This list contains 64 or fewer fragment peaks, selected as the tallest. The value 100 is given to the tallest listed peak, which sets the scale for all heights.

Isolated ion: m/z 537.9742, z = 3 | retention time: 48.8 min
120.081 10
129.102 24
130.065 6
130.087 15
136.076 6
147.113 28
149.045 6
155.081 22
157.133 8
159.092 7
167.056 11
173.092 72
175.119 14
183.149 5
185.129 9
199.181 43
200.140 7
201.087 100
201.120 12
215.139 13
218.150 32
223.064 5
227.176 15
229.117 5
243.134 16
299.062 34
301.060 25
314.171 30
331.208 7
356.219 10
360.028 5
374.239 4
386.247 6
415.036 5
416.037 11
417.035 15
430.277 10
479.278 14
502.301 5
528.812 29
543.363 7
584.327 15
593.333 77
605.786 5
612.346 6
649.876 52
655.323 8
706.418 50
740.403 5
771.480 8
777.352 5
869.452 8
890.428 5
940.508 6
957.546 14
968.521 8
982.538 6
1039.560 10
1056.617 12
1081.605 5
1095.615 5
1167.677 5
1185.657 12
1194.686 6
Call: AELIEVADRLGAGVAK
Confidence: 0.99
Other candidates: none in contention
Modifications: none; Chemical formula: C70H122N20O23; Explained intensity: 68%; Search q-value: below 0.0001; Species: Frankia alni; Precursor neutral mass: 1610.901 Da; Order not fixed by the main ion series: A1-E2, A7-D8, R9-L10, G13-V14
Ion assignments:
120.081 10 ?
129.102 24 y1-H2O
130.065 6 ?
130.087 15 y1-NH3
136.076 6 ?
147.113 28 y1
149.045 6 ?
155.081 22 ?
157.133 8 ?
159.092 7 ?
167.056 11 ?
173.092 72 a2
175.119 14 ?
183.149 5 ?
185.129 9 ?
199.181 43 int. LI-CO
200.140 7 y2-H2O
201.087 100 b2
201.120 12 ?
215.139 13 int. EL-CO
218.150 32 y2
223.064 5 ?
227.176 15 int. LI
229.117 5 int. EV
243.134 16 int. EL
299.062 34 ?
301.060 25 ?
314.171 30 b3
331.208 7 ?
356.219 10 int. ELI
360.028 5 ?
374.239 4 y4
386.247 6 y8^2
415.036 5 ?
416.037 11 ?
417.035 15 ?
430.277 10 ?
479.278 14 y10^2
502.301 5 y6
528.812 29 y11^2
543.363 7 ?
584.327 15 b11^2
593.333 77 y12^2
605.786 5 ?
612.346 6 ?
649.876 52 y13^2
655.323 8 ?
706.418 50 y14^2
740.403 5 ?
771.480 8 y8
777.352 5 ?
869.452 8 ?
890.428 5 ?
940.508 6 ?
957.546 14 y10
968.521 8 ?
982.538 6 ?
1039.560 10 ?
1056.617 12 y11
1081.605 5 ?
1095.615 5 ?
1167.677 5 ?
1185.657 12 y12
1194.686 6 ?

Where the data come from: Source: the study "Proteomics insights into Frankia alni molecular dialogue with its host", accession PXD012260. Organism of origin: Frankia alni ACN14a. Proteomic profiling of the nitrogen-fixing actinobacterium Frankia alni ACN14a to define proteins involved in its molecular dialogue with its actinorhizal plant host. Conditions of this sample: strain: ACN14a. The proteins had been digested by trypsin. Source instrument: Q Exactive.